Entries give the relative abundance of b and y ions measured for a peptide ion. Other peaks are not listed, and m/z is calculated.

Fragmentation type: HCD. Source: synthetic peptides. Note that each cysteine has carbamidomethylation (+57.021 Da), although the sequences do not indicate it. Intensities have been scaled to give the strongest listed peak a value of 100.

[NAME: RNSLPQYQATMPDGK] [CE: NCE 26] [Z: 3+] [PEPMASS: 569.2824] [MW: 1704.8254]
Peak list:
moz = 147.113; I = 7; assignment = y1
moz = 204.134; I = 11; assignment = y2
moz = 236.137; I = 1; assignment = b4^2+
moz = 284.664; I = 8; assignment = b5^2+
moz = 319.161; I = 1; assignment = y3
moz = 348.693; I = 14; assignment = b6^2+
moz = 358.183; I = 5; assignment = b3
moz = 416.214; I = 56; assignment = y4
moz = 424.203; I = 4; assignment = y8^2+
moz = 430.225; I = 22; assignment = b7^2+
moz = 471.267; I = 96; assignment = b4
moz = 494.254; I = 11; assignment = b8^2+
moz = 505.734; I = 5; assignment = y9^2+
moz = 529.773; I = 14; assignment = b9^2+
moz = 547.254; I = 18; assignment = y5
moz = 568.320; I = 2; assignment = b5
moz = 580.296; I = 4; assignment = b10^2+
moz = 618.290; I = 14; assignment = y11^2+
moz = 648.302; I = 38; assignment = y6
moz = 696.379; I = 100; assignment = b6
moz = 719.339; I = 71; assignment = y7
moz = 847.398; I = 26; assignment = y8
moz = 859.442; I = 25; assignment = b7
moz = 987.501; I = 5; assignment = b8
moz = 1010.461; I = 19; assignment = y9
$$$$

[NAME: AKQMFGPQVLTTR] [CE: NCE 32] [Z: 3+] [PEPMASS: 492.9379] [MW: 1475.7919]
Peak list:
moz = 175.119; I = 15; assignment = y1
moz = 200.139; I = 15; assignment = b2
moz = 245.653; I = 4; assignment = y4^2+
moz = 276.167; I = 10; assignment = y2
moz = 328.198; I = 7; assignment = b3
moz = 377.214; I = 60; assignment = y3
moz = 380.694; I = 2; assignment = b7^2+
moz = 407.743; I = 17; assignment = y7^2+
moz = 436.253; I = 3; assignment = y8^2+
moz = 444.723; I = 2; assignment = b8^2+
moz = 459.238; I = 10; assignment = b4
moz = 490.298; I = 100; assignment = y4
moz = 494.258; I = 1; assignment = b9^2+
moz = 509.788; I = 1; assignment = y9^2+
moz = 589.367; I = 76; assignment = y5
moz = 606.307; I = 11; assignment = b5
moz = 663.328; I = 20; assignment = b6
moz = 703.385; I = 2; assignment = y12^2+
moz = 717.425; I = 20; assignment = y6
moz = 760.381; I = 2; assignment = b7
moz = 814.478; I = 5; assignment = y7
moz = 871.500; I = 16; assignment = y8
moz = 888.440; I = 13; assignment = b8
moz = 987.508; I = 4; assignment = b9
moz = 1018.568; I = 3; assignment = y9
moz = 1149.609; I = 1; assignment = y10
$$$$

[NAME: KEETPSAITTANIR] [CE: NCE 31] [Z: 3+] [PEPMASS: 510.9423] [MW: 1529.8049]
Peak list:
moz = 175.119; I = 5; assignment = y1
moz = 258.145; I = 3; assignment = b2
moz = 287.669; I = 4; assignment = y5^2+
moz = 288.203; I = 3; assignment = y2
moz = 293.148; I = 1; assignment = b5^2+
moz = 336.664; I = 1; assignment = b6^2+
moz = 338.193; I = 5; assignment = y6^2+
moz = 372.182; I = 2; assignment = b7^2+
moz = 387.187; I = 1; assignment = b3
moz = 394.735; I = 1; assignment = y7^2+
moz = 402.246; I = 15; assignment = y3
moz = 428.724; I = 2; assignment = b8^2+
moz = 473.283; I = 41; assignment = y4
moz = 479.248; I = 13; assignment = b9^2+
moz = 488.235; I = 9; assignment = b4
moz = 522.296; I = 1; assignment = y10^2+
moz = 574.331; I = 59; assignment = y5
moz = 672.320; I = 13; assignment = b6
moz = 675.378; I = 100; assignment = y6
moz = 743.357; I = 78; assignment = b7
moz = 788.462; I = 9; assignment = y7
moz = 856.441; I = 16; assignment = b8
moz = 859.500; I = 2; assignment = y8
moz = 946.532; I = 1; assignment = y9
moz = 957.489; I = 1; assignment = b9
$$$$